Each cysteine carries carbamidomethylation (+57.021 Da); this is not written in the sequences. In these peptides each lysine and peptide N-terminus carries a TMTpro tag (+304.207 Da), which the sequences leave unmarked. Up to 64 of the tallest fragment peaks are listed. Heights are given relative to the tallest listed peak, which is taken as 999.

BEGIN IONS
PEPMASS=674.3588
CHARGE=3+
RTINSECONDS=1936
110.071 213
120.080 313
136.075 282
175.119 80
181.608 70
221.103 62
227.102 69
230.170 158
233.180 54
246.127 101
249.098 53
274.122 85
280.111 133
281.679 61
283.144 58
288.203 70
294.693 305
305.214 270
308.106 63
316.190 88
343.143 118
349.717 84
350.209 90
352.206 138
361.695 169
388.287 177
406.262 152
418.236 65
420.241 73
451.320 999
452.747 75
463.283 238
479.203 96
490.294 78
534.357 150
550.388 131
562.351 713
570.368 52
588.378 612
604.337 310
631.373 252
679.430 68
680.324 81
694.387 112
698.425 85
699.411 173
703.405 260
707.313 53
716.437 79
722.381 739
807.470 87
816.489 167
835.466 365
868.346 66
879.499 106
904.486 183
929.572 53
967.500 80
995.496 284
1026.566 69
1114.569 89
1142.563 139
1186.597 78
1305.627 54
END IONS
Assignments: {"y(1) +K": 451.320, "y(2) +H": 588.378, "y(2)(2+)": 294.693, "y(3) +Q": 716.437, "y(4) +Y": 879.499, "y(5) +F": 1026.566, "y(6) +C": 1186.597, "b(1) +T": 406.262, "b(2) +G": 463.283, "b(3) +V": 562.351, "b(4) +C": 722.381, "b(5) +I": 835.466, "b(6) +C": 995.496, "b(7) +F": 1142.563, "b(8) +Y": 1305.627, "y(2)-18": 570.368, "y(3)-18": 698.425, "y(3)-17": 699.411, "y(3)-17(2+)": 350.209, "a(3)": 534.357, "a(4)": 694.387, "a(5)": 807.470, "a(6)": 967.500, "a(7)": 1114.569, "int(CI-28)": 246.127, "int(CI)": 274.122, "int(CF-28)": 280.111, "int(CF)": 308.106, "immonium H": 110.071, "immonium F": 120.080, "immonium Y": 136.075, "tag ion": 305.214}
Sequences that fit:
  TGVCICFYQHK 0.99
Chemical formula: C78[13C]14H143N19[15N]4O23S2
Precursor mass error: +1.3 ppm
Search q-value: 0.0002
Protein match: Nucleolar RNA helicase 2 (DDX21, Q9NR30)
Residues: 534-544
Organism: Homo sapiens
Measured neutral mass: 2020.055 Da
Order not shown by the fragments: none
Probably mixed in: GQNVLLTENAEVK, charge 3, m/z 675.06; its peaks: b(2) 490.294, y(2) 550.388, b(3) 604.337, y(3) 679.430, b(4) 703.405, b(5) 816.489, b(6) 929.572

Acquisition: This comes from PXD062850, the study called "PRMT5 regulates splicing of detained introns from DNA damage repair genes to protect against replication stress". Organism(s): Homo sapiens. Experimental condition: material: Merkel cell carcinoma cells. Proteolytic enzyme: trypsin. Acquisition: HCD on Orbitrap Eclipse.